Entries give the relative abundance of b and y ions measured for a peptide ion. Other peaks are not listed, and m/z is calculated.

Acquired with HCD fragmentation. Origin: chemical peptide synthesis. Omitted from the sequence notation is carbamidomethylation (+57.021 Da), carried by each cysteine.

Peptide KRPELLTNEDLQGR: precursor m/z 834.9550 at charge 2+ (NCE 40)
175.119 61 y1
232.140 13 y2
285.203 36 b2
360.199 10 y3
473.283 100 y4
511.299 16 b4
523.267 11 y9^2+
588.310 25 y5
598.817 13 b10^2+
624.383 5 b5
717.353 10 y6
737.467 9 b6
770.908 9 y13^2+
831.396 9 y7
838.515 5 b7
932.443 24 y8
952.557 9 b8
1045.527 17 y9
1158.611 19 y10
1196.627 52 b10
1287.654 5 y11
1384.707 45 y12

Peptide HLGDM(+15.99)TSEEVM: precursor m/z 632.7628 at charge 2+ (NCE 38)
150.058 100 y1
249.127 30 y2
251.150 45 b2
285.621 6 b5^2+
308.172 6 b3
336.145 5 b6^2+
423.199 34 b4
570.234 28 b5
671.282 21 b6
758.314 14 b7
887.356 48 b8
1016.399 63 b9

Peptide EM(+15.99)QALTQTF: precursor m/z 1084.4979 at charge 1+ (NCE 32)
166.086 10 y1
267.134 7 y2
277.085 49 b2
405.144 76 b3
476.181 100 b4
589.265 32 b5
690.313 17 b6

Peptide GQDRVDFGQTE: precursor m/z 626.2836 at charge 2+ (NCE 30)
148.060 36 y1
186.087 16 b2
249.108 99 y2
438.204 10 b8^2+
457.215 7 b4
502.233 12 b9^2+
552.757 12 b10^2+
556.284 10 b5
671.311 49 b6
818.379 52 b7
875.401 44 b8
1003.459 100 b9
1066.480 4 y9
1104.507 10 b10

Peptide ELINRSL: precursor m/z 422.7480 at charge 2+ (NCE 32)
132.102 2 y1
219.134 4 y2
243.134 6 b2
301.685 3 y5^2+
375.235 12 y3
489.278 100 y4
602.362 81 y5
715.446 4 y6

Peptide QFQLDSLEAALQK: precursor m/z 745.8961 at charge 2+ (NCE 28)
147.113 10 y1
275.171 18 y2
276.134 32 b2
388.255 19 y3
404.193 27 b3
459.293 15 y4
517.277 5 b4
530.330 27 y5
608.333 5 y11^2+
659.372 34 y6
681.867 3 y12^2+
772.456 23 y7
859.488 58 y8
974.515 100 y9
1032.500 2 b9
1087.599 70 y10
1103.537 2 b10
1215.658 46 y11
1362.726 6 y12

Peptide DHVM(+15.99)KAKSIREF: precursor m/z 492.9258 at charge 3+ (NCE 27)
166.086 5 y1
253.093 99 b2
314.150 2 b5^2+
349.668 8 b6^2+
352.162 14 b3
390.224 11 y6^2+
413.716 25 b7^2+
425.743 11 y7^2+
451.230 5 y3
457.232 5 b8^2+
489.790 8 y8^2+
499.197 5 b4
563.308 33 y9^2+
564.314 12 y4
612.842 100 y10^2+
627.292 6 b5
651.346 40 y5
698.329 4 b6
779.441 15 y6
850.478 5 y7
978.573 1 y8

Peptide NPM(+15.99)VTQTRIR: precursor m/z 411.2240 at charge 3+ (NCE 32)
175.119 9 y1
212.103 2 b2
273.180 3 y4^2+
288.203 3 y2
337.209 9 y5^2+
387.733 40 y6^2+
437.267 100 y7^2+
510.785 21 y8^2+
559.311 3 y9^2+
774.458 2 y6

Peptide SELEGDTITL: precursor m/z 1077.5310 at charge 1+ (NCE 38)
217.082 100 b2
233.150 8 y2
330.166 33 b3
459.209 9 b4
516.230 5 b5
631.257 3 b6
732.305 4 b7

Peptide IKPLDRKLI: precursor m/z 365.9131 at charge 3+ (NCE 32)
132.102 13 y1
242.186 6 b2
245.186 6 y2
265.195 4 y4^2+
362.229 34 b6^2+
373.281 3 y3
379.250 7 y6^2+
426.277 2 b7^2+
427.777 100 y7^2+
482.819 2 b8^2+
491.824 15 y8^2+
529.382 23 y4
644.409 78 y5
723.451 13 b6
757.493 99 y6
854.546 49 y7

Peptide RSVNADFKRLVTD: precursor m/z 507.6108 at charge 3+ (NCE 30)
134.045 11 y1
229.130 2 b4^2+
235.092 32 y2
264.648 2 b5^2+
322.162 3 b6^2+
343.209 9 b3
366.224 6 y6^2+
395.696 6 b7^2+
439.758 96 y7^2+
457.252 31 b4
497.272 4 y8^2+
528.289 14 b5
532.790 2 y9^2+
537.794 9 b9^2+
594.336 12 b10^2+
603.346 14 y5
643.316 100 b6
643.870 35 b11^2+
682.862 2 y12^2+
694.394 6 b12^2+
731.441 11 y6
790.384 6 b7
878.509 7 y7
993.536 3 y8

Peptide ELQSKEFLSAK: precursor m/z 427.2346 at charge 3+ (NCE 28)
147.113 39 y1
209.637 5 y4^2+
218.150 25 y2
243.134 5 b2
283.171 4 y5^2+
305.182 96 y3
411.740 21 y7^2+
418.266 60 y4
455.256 100 y8^2+
519.285 25 y9^2+
565.334 39 y5
575.827 9 y10^2+
694.377 46 y6
715.362 2 b6
822.472 4 y7
909.504 4 y8

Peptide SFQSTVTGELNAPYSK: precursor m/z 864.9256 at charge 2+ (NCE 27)
147.113 3 y1
234.145 9 y2
235.108 14 b2
363.166 20 b3
397.208 4 y3
450.198 7 b4
494.261 64 y4
551.246 4 b5
565.298 19 y5
650.314 5 b6
679.341 15 y6
747.875 4 y14^2+
751.362 3 b7
792.425 18 y7
921.468 9 y8
937.426 2 b9
978.489 52 y9
1050.510 1 b10
1079.537 100 y10
1178.605 39 y11
1235.590 7 b12
1279.653 24 y12
1366.685 37 y13
1494.743 4 y14

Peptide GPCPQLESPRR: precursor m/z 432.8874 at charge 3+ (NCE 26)
155.081 6 b2
175.119 2 y1
258.156 2 y4^2+
315.112 13 b3
379.219 2 y6^2+
443.249 3 y7^2+
491.775 100 y8^2+
515.305 1 y4
571.790 41 y9^2+